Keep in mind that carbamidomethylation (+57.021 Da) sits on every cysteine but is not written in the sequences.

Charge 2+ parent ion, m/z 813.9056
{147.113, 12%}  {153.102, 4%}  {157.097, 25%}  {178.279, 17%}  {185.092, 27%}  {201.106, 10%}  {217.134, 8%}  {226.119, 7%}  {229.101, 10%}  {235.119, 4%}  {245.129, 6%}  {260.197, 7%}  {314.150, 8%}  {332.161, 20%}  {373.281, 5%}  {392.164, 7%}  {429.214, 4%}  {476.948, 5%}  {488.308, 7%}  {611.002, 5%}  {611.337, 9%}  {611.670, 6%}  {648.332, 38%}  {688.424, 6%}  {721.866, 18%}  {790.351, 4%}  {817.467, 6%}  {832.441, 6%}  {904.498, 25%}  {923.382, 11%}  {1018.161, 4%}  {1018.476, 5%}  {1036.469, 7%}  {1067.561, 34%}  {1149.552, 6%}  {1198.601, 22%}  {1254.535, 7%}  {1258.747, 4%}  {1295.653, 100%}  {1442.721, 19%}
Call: SPFPMYSETVDLIK, probability 0.99
Mods: none; Monoisotopic mass: 1625.8011 Da; Matched intensity: 81%; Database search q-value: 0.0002; Precursor neutral mass: 1625.797 Da; Order not shown by the fragments: S1-P2, T9-V10
Annotated peaks: 147.11 = y1, 157.10 = a2, 185.09 = b2, 201.11 = int PM-CO, 217.13 = int PF-CO, 229.10 = int PM, 245.13 = int PF, 260.20 = y2, 314.15 = b3-H2O, 332.16 = b3, 373.28 = y3, 392.16 = int PMY, 429.21 = b4, 488.31 = y4, 648.33 = y11²⁺, 688.42 = y6, 721.87 = y12²⁺, 817.47 = y7, 904.50 = y8, 1067.56 = y9, 1198.60 = y10, 1254.54 = b11, 1295.65 = y11, 1442.72 = y12

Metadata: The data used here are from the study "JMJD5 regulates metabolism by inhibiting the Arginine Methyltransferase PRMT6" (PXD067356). Species listed for the study: Homo sapiens and Mus musculus. The digesting enzyme was trypsin. Fragmentation was carried out by HCD, with Orbitrap Fusion Lumos as the instrument.